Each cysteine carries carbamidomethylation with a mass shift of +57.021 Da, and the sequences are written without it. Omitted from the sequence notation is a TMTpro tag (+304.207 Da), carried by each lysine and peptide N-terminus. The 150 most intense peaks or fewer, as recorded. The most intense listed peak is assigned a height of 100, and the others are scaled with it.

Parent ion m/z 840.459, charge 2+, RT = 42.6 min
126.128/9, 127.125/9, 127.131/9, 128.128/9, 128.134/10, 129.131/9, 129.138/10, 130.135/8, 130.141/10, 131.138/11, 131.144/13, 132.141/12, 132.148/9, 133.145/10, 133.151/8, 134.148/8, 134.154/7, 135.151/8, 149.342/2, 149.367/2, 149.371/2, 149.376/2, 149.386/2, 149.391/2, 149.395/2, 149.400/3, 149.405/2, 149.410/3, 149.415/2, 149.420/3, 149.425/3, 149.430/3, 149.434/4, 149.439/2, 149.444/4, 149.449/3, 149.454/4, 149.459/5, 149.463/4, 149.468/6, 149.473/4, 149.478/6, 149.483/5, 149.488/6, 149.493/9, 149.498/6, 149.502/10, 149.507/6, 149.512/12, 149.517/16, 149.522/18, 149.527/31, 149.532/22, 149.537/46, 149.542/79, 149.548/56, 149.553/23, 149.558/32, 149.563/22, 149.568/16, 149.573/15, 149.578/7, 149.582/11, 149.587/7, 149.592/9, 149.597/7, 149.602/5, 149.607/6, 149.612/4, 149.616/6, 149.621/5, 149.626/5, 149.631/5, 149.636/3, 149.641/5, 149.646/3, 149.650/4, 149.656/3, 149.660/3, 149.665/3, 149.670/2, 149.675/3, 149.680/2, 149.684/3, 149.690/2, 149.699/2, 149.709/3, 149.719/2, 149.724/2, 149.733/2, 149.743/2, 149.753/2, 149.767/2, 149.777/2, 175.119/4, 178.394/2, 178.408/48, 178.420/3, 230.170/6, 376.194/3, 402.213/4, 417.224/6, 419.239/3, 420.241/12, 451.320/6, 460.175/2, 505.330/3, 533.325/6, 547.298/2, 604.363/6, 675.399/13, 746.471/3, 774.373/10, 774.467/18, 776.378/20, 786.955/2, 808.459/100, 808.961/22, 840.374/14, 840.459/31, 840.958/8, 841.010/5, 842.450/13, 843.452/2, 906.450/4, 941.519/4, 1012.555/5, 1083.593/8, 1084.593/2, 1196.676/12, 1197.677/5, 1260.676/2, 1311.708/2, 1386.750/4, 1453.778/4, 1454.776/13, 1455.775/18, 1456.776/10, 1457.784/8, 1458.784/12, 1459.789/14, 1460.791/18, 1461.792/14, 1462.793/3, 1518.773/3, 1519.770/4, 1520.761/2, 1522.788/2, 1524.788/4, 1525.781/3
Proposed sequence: DIAAVPATAM(ox)PFR
Probability correct: 0.60
Competing matches: nothing close
Peak assignments: 808.459 is parent-CH4SO 2+ | 840.459 is parent 2+ | 808.961 is parent-CH4SO 2+ M+1 | 774.467 is b_5 | 842.450 is y_8-CH4SO | 131.144 is tag reporter | 675.399 is b_4 | 1196.676 is y_12-CH4SO | 420.241 is b_1 | 132.141 is tag reporter | 131.138 is tag reporter | 130.141 is tag reporter | 128.134 is tag reporter | 129.138 is tag reporter | 133.145 is tag reporter | 127.125 is tag reporter | 126.128 is tag reporter | 132.148 is tag reporter | 128.128 is tag reporter | 127.131 is tag reporter | 129.131 is tag reporter | 134.148 is tag reporter | 130.135 is tag reporter | 135.151 is tag reporter | 1083.593 is y_11-CH4SO | 133.151 is tag reporter | 840.958 is parent 2+ M+1 | 134.154 is tag reporter | 604.363 is b_3 | 533.325 is b_2 | 1197.677 is b_10-CH4SO | 1012.555 is y_10-CH4SO | 402.213 is y_3-NH3 | 906.450 is y_8 | 941.519 is y_9-CH4SO | 175.119 is y_1 | 746.471 is a_5 | 505.330 is a_2 | 419.239 is y_3 | 1260.676 is y_12 | 1084.593 is y_11-CH4SO M+1 | 843.452 is y_8-CH4SO M+1

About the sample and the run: Biological source: Homo sapiens. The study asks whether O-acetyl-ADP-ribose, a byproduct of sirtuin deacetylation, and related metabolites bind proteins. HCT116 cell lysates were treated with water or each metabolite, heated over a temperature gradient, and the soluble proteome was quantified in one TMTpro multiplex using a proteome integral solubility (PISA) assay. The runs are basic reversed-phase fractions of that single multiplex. Recorded for this sample: strain: HCT116; material: cell lysate; extract: soluble fraction after 48-58 °C heat gradient; multiplexed treatments: water control, O-acetyl-ADP-ribose, ADP-ribose, nicotinamide, NAD, AMP (1 mM each). Proteins were cut into peptides with trypsin. MS instrument: Orbitrap Fusion Lumos | fragmentation: HCD.